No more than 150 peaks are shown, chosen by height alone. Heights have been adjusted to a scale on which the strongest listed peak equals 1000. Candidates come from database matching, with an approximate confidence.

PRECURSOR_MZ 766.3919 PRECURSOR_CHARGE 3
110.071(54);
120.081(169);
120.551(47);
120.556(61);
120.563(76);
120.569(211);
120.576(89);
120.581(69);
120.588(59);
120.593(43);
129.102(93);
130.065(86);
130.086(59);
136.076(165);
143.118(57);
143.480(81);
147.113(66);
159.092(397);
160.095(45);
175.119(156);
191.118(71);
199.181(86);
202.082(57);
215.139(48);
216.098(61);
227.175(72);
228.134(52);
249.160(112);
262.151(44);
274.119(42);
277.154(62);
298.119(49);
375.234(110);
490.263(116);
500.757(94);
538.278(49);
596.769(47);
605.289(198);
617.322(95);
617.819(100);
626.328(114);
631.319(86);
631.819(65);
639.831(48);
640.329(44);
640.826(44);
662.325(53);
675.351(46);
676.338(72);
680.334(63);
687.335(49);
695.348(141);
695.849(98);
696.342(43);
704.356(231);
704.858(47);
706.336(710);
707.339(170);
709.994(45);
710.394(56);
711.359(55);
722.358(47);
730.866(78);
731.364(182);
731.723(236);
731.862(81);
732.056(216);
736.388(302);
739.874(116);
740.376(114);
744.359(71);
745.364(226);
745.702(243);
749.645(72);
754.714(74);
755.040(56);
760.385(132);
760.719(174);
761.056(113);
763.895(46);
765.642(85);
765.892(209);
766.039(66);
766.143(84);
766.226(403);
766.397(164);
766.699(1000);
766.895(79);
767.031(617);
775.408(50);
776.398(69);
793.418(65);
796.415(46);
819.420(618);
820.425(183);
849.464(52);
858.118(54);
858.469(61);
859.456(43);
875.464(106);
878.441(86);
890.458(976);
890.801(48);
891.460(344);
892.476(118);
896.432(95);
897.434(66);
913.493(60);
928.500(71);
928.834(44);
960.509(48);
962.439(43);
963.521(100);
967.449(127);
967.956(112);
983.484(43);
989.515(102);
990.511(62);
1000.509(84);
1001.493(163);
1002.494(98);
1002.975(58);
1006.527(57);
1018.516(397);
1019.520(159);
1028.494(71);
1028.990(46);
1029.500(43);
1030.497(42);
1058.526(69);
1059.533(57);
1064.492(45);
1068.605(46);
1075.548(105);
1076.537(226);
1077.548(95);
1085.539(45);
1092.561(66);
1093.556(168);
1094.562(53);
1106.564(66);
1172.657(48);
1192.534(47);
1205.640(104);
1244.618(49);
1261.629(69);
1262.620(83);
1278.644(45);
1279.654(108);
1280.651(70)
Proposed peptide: QSDLVHIVNSWQALTDDLSR (confidence 0.99)
Elemental formula: C99H157N29O34; Calculated mass: 2296.1448 Da; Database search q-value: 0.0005; Measured neutral mass: 2296.154 Da
Matched peaks:
110.071  immonium H
159.092  immonium W
160.095  immonium W iso1
175.119  y1
202.082  NS internal
215.139  LT internal
216.098  b2
262.151  y2
274.119  SW internal
375.234  y3
490.263  y4
500.757  y9-H2O²⁺
538.278  b10-H2O²⁺
605.289  y5
631.319  b11-H2O²⁺
631.819  b11-H2O²⁺ iso1
662.325  b6-H2O
680.334  b6
695.348  b12-H2O²⁺
695.849  b12-H2O²⁺ iso1
704.356  b12²⁺
704.858  b12²⁺ iso1
706.336  y6
707.339  y6 iso1
730.866  b13-H2O²⁺
731.364  b13-NH3²⁺
731.862  b13-NH3²⁺ iso1
739.874  b13²⁺
740.376  b13²⁺ iso1
744.359  y13-NH3²⁺
760.385  p-H2O³⁺
760.719  p-H2O³⁺ iso1
761.056  p-H2O³⁺ iso2
775.408  b7-H2O
776.398  b7-NH3
793.418  b7
796.415  b14²⁺
819.420  y7
820.425  y7 iso1
875.464  b8-NH3
890.458  y8
891.460  y8 iso1
989.515  b9-NH3
990.511  b9-NH3 iso1
1000.509  y9-H2O
1001.493  y9-NH3
1002.494  y9-NH3 iso1
1006.527  b9
1018.516  y9
1019.520  y9 iso1
1075.548  b10-H2O
1076.537  b10-NH3
1077.548  b10-NH3 iso1
1093.556  b10
1094.562  b10 iso1
1261.629  b11-H2O
1262.620  b11-NH3
1279.654  b11
1280.651  b11 iso1

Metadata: Proteolysis: trypsin. Spectrometer: Orbitrap Ascend.